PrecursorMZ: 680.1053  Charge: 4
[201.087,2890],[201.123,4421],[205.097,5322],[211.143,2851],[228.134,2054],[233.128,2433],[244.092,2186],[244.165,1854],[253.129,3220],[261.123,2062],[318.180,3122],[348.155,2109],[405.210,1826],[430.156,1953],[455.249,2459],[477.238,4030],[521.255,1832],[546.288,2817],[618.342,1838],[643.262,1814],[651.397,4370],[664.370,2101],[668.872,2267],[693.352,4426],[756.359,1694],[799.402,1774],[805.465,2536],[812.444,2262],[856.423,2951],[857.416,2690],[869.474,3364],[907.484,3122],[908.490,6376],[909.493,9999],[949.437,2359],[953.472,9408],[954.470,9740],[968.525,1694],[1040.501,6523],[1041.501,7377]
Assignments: 244.09 is b3+ | 430.16 is b5+ | 618.34 is y12++ | 643.26 is b8+ | 651.40 is y6+ | 668.87 is y13++ | 756.36 is b9+ | 805.47 is y8-CH4SO+ | 869.47 is y8+ | 968.53 is y9+
Assignment: AGDADAAALANAQQLTGPIVAM[Oxidation]PAAHKK, very likely, 90%
Modified residues: oxidation on M22; Precursor mass error: -1.7 ppm; Matched intensity: 17%; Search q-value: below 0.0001; Organism: Phaeocystis antarctica; Measured neutral mass: 2716.392 Da

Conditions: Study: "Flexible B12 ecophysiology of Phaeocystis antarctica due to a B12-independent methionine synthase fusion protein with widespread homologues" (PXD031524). Organism of origin: Phaeocystis antarctica. For digestion, trypsin was used. The spectra were recorded on Q Exactive.